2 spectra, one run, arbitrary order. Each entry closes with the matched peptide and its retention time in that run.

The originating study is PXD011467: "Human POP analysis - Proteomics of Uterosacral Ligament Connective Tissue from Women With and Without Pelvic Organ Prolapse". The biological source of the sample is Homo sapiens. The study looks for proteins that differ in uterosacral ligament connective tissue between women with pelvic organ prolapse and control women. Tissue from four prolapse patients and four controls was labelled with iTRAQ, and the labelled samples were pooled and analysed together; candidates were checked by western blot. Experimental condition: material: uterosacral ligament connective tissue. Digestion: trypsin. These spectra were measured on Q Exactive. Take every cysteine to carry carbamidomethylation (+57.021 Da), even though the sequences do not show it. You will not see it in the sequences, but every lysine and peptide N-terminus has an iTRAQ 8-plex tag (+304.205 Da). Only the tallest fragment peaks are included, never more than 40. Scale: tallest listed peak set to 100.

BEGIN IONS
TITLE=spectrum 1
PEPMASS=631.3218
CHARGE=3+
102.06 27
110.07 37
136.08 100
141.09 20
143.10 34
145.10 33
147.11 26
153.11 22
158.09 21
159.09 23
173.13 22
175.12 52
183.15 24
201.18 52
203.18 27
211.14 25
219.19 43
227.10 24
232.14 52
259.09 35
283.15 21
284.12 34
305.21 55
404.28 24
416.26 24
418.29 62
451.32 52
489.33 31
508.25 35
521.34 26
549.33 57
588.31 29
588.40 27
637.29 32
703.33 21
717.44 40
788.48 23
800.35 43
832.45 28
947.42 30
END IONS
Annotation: 175.12 -> y1+; 232.14 -> y2+; 508.25 -> y4+; 637.29 -> y5+; 800.35 -> y6+; 947.42 -> y7+; 549.33 -> b2+; 832.45 -> b5+; 158.09 -> y1-NH3+; 521.34 -> a2+; 284.12 -> internal PEG; 102.06 -> immonium E; 136.08 -> immonium Y
Call: PFPEGLFYEFEGR
ID confidence: 99%
Next best: none in contention
Eluted at 82.1 min

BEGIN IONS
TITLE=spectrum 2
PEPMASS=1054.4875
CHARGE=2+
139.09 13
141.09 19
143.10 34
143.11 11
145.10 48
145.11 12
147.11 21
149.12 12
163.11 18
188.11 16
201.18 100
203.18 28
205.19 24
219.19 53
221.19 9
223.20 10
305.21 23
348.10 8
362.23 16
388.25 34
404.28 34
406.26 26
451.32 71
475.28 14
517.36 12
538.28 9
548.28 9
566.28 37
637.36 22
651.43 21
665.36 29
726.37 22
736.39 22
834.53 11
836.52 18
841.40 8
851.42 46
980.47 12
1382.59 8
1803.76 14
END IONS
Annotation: 451.32 -> y1+; 726.37 -> y3+; 841.40 -> y4+; 406.26 -> b1+; 566.28 -> b2+; 665.36 -> b3+; 736.39 -> b4+; 851.42 -> b5+; 980.47 -> b6+; 1382.59 -> b10+; 548.28 -> b2-H2O+; 637.36 -> a3+; 305.21 -> tag ion
Call: TCVADESAEN(deam)CDK
ID confidence: 99%
Next best: none in contention
Eluted at 23.8 min